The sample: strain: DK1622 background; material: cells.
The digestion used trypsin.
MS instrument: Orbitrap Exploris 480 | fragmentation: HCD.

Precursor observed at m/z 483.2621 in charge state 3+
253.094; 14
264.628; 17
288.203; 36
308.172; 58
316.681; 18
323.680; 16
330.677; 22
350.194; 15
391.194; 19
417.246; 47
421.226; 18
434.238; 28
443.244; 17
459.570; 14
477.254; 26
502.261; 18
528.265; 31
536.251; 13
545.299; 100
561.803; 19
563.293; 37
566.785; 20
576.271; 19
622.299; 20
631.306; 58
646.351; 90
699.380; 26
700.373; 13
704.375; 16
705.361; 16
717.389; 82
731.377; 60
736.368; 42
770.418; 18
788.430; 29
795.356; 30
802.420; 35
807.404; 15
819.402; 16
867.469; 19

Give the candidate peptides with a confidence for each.
1. IGHPGTPAATQELR 99%

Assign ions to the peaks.
| m/z | ion |
|---|---|
| 288.203 | y2+ |
| 417.246 | y3+ |
| 545.299 | y4+ |
| 646.351 | y5+ |
| 323.680 | y5++ |
| 717.389 | y6+ |
| 788.430 | y7+ |
| 443.244 | y8++ |
| 308.172 | b3+ |
| 563.293 | b6+ |
| 330.677 | b7++ |
| 731.377 | b8+ |
| 802.420 | b9+ |
| 699.380 | y6-H2O+ |
| 350.194 | y6-H2O++ |
| 770.418 | y7-H2O+ |
| 867.469 | y8-H2O+ |
| 434.238 | y8-H2O++ |
| 561.803 | y11-H2O++ |
| 477.254 | prec-H2O+++ |

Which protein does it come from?
Signal peptide peptidase SppA (BHS09_37460, A0AAE6KW46), residues 94 to 107 (not unique: other genes encoding it, 1).